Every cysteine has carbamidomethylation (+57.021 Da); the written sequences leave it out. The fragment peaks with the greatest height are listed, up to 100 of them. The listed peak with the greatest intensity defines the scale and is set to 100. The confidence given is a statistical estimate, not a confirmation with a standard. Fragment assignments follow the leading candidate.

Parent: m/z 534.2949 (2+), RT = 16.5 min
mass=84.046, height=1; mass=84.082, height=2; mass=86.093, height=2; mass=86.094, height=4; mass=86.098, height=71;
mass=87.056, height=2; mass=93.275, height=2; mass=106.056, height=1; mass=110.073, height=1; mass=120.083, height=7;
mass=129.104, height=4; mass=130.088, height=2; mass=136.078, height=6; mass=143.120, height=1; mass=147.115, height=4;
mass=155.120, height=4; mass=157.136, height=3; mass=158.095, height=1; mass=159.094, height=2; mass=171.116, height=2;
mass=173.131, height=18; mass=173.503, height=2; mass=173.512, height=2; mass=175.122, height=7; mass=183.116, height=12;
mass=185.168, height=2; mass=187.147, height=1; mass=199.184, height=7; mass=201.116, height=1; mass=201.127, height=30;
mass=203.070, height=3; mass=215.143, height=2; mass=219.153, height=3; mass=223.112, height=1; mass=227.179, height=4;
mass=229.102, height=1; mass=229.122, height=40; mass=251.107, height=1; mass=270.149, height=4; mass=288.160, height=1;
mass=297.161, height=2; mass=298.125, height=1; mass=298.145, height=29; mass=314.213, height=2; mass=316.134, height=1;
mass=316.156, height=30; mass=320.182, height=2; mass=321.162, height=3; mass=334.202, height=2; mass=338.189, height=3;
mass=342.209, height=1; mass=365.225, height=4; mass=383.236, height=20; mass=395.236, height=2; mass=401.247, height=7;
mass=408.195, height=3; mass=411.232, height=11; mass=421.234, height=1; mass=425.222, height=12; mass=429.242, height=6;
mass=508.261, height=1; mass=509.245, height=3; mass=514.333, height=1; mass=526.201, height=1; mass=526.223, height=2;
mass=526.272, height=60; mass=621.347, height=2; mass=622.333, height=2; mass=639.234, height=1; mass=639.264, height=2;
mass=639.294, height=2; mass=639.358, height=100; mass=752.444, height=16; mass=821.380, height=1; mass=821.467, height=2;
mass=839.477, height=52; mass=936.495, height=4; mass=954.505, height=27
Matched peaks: 175.122 -> y1; 338.189 -> y2; 425.222 -> y3; 526.272 -> y4; 639.358 -> y5; 320.182 -> y5²⁺; 752.444 -> y6; 839.477 -> y7; 954.505 -> y8; 229.122 -> b2; 316.156 -> b3; 429.242 -> b4; 158.095 -> y1-NH3; 321.162 -> y2-NH3; 408.195 -> y3-NH3; 508.261 -> y4-H2O; 509.245 -> y4-NH3; 621.347 -> y5-H2O; 622.333 -> y5-NH3; 821.467 -> y7-H2O; 936.495 -> y8-H2O; 298.145 -> b3-H2O; 411.232 -> b4-H2O; 201.127 -> a2; 288.160 -> a3; 401.247 -> a4; 187.147 -> int. IT-CO; 199.184 -> int. II-CO; 203.070 -> int. DS; 215.143 -> int. IT; 223.112 -> int. SY-CO; 227.179 -> int. II; 251.107 -> int. SY; 314.213 -> int. SII; 86.098 -> immonium L/I; 136.078 -> immonium Y
Shortlist: {"LDSIITSYR": "very strong"}
Mods: none
Calculated monoisotopic mass: 1066.5659 Da
Precursor error: +8.8 ppm
Bond coverage: 8 of 8
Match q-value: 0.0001
Protein: Pyruvate dehydrogenase E1 component subunit alpha, mitochondrial (PDA1, P16387)
Organism: Saccharomyces cerevisiae

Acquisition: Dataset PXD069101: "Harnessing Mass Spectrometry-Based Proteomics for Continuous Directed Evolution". The biological material was derived from Saccharomyces cerevisiae. Sample conditions: method: nano C18 LC, Orbitrap Fusion DDA, label-free. Proteins were cut into peptides with trypsin. The fragmentation method was HCD.